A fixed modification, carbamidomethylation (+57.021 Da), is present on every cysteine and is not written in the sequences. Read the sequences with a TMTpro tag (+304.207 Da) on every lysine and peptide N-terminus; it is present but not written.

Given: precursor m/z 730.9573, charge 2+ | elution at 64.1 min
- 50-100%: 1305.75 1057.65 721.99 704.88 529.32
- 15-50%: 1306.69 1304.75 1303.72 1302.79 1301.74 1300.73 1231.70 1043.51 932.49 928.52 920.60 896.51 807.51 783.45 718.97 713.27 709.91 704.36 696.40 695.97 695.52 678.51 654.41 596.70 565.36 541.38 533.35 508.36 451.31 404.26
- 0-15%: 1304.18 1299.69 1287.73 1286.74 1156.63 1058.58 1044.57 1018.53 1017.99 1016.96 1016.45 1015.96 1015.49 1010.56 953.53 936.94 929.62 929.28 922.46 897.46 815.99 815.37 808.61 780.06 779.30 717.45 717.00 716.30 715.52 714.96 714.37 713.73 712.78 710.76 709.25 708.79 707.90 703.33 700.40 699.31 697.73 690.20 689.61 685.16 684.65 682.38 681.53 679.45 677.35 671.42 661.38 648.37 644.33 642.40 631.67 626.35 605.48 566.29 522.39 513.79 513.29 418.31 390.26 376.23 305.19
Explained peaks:
* 451.31 = y1
* 508.36 = y2
* 565.36 = y3
* 678.51 = y4
* 807.51 = y5
* 920.60 = y6
* 1057.65 = y7
* 529.32 = y7++
* 404.26 = b1
* 541.38 = b2
* 654.41 = b3
* 783.45 = b4
* 896.51 = b5
* 953.53 = b6
* 1010.56 = b7
* 661.38 = y4-NH3
* 376.23 = a1
* 513.29 = a2
* 626.35 = a3
* 721.99 = precursor-H2O++
* 566.29 = y3 13C
* 679.45 = y4 13C
* 808.61 = y5 13C
* 897.46 = b5 13C
* 1058.58 = y7 13C
Leading candidate: VHLELGGK, 99%
Modifications: only the fixed ones | Formula: C54[13C]14H115N13[15N]4O17 | Calculated monoisotopic mass: 1459.9008 Da | Share of listed intensity explained: 35% | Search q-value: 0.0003 | Order taken from the database: none

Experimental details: Biological source: Streptomyces formicae. Sample details: material: whole-cell biomass; medium: SFM agar; time: 5 days growth. Digestion protease: trypsin. Fragmentation by CID; spectra measured on Orbitrap Eclipse. Fragment tolerance: 0.5 m/z.